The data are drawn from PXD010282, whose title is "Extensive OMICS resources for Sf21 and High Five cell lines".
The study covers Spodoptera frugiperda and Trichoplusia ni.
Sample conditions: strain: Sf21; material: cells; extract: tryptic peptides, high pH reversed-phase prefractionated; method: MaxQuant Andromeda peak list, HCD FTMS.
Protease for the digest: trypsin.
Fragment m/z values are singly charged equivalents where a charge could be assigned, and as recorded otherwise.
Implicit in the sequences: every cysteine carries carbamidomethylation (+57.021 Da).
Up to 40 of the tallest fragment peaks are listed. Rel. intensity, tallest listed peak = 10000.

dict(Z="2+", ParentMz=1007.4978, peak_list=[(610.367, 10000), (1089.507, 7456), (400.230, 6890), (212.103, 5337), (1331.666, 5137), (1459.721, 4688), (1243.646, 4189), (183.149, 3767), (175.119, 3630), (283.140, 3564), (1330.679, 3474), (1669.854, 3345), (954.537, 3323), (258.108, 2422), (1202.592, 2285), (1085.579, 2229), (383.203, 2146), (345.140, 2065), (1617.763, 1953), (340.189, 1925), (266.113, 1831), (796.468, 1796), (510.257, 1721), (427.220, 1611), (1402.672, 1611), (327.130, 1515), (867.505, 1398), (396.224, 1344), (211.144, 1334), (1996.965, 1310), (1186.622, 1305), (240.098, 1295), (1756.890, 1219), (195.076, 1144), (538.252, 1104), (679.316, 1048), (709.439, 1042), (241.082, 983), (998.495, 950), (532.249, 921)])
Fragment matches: y1 (175.119), y3 (400.230), y5 (610.367), y6 (709.439), y7 (796.468), y8 (867.505), y9 (954.537), y10 (1085.579), y11 (1186.622), y12 (1243.646), y13 (1330.679), y14 (1459.721), y16 (1669.854), y17 (1756.890), b2 (258.108), b3 (345.140), y3-NH3 (383.203), b2-H2O (240.098), b2-NH3 (241.082), b3-H2O (327.130), b5-NH3 (538.252), prec-H2O++ (998.495), int. PI-CO (183.149), int. PI (211.144), int. PIE (340.189), int. ESPI (427.220)
Ranked matches: {"QESPIESGTMSASVPIPQR": "99%"}
Formula: C84H140N24O31S
Calculated mass: 2012.9837 Da
Share of listed intensity explained: 66%
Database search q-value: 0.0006